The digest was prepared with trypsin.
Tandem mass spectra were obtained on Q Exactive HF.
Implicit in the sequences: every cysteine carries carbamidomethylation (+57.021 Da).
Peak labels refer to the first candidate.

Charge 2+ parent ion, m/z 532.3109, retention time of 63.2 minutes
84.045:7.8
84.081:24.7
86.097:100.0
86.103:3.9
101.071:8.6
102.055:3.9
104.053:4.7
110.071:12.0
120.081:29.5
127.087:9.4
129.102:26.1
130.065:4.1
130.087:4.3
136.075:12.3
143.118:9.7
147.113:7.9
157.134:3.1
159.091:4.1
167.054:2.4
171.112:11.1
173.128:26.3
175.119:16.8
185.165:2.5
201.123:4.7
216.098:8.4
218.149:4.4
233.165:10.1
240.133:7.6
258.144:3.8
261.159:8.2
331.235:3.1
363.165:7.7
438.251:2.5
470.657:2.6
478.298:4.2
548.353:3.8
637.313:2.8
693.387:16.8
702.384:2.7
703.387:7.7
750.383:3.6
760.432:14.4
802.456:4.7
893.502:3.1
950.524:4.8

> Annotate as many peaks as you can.
y1 +K = 147.113, y2 +A = 218.149, y3 +L = 331.235, y4 +F = 478.298, y6 +SQ = 693.387, y8 +SI = 893.502, y9 +G = 950.524, b2 +LG = 171.112, b3 +S = 258.144, y1-H2O = 129.102, y1-NH3 = 130.087, y2-NH3 = 201.123, y8-H2O++ = 438.251, b3-H2O = 240.133, a2 = 143.118, internal-SQ = 216.098, internal-FL-CO = 233.165, internal-FL = 261.159, internal-SQF = 363.165, immonium Q-NH3 = 84.045, immonium K-NH3 = 84.081, immonium L/I = 86.097, immonium Q = 101.071, immonium F = 120.081

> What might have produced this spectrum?
LGSISQFLAK (high)

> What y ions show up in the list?
y1, y2, y3, y4, y6, y8 and y9.

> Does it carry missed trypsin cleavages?
The peptide contains none.

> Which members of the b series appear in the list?
b2 and b3.